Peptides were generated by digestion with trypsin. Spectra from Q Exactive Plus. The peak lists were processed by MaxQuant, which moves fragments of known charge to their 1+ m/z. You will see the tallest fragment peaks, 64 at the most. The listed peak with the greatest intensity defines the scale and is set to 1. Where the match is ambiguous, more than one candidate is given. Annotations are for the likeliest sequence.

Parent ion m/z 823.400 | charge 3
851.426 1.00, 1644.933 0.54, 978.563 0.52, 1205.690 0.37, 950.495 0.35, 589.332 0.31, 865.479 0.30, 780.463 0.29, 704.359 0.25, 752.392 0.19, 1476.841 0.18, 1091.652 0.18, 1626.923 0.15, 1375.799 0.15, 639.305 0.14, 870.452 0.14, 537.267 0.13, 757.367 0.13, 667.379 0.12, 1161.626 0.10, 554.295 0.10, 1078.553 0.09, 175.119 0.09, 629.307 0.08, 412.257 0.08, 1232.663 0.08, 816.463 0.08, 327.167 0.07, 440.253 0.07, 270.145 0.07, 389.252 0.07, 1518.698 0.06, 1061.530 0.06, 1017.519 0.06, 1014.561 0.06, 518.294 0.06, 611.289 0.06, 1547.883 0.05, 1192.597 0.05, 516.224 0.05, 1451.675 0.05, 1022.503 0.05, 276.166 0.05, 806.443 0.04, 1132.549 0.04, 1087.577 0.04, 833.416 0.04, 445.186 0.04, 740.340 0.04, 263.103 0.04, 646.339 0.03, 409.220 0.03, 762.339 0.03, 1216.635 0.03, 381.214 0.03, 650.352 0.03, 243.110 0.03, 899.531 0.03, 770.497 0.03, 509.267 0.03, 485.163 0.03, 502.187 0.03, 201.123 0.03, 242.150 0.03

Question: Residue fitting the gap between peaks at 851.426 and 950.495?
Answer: The step is 99.069; valine (V) has residue mass 99.068 and matches it.

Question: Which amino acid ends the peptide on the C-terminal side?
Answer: Arginine [R].

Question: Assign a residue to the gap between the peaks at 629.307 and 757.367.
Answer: A difference of 128.060 is observed; it matches glutamine (Q), residue mass 128.059.

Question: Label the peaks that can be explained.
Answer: 175.119 [y1] | 276.166 [y2] | 389.252 [y3] | 518.294 [y4] | 589.332 [y5] | 704.359 [y6] | 851.426 [y7] | 950.495 [y8] | 1078.553 [y9] | 1192.597 [y10] | 1451.675 [y13] | 445.186 [b5] | 516.224 [b6] | 629.307 [b7] | 757.367 [b8] | 870.452 [b9] | 1017.519 [b10] | 1132.549 [b11] | 1518.698 [b15] | 833.416 [y7-H2O] | 1061.530 [y9-NH3] | 740.340 [b8-NH3] | 242.150 [int(LQ)] | 243.110 [int(NQ)] | 263.103 [int(FD)]

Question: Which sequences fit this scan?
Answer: MGAGQALQLFDGSNQVFDAEITR - 85%; MGAGQAIQLFDGSNQVFDAEITR - 10%

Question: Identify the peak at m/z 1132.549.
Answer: Peak m/z 1132.549 -> b11: the first 11 residues (MGAGQALQLFD), charge 1+.

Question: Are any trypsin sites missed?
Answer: There are none.

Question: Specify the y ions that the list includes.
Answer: y1, y2, y3, y4, y5, y6, y7, y8, y9, y10 and y13.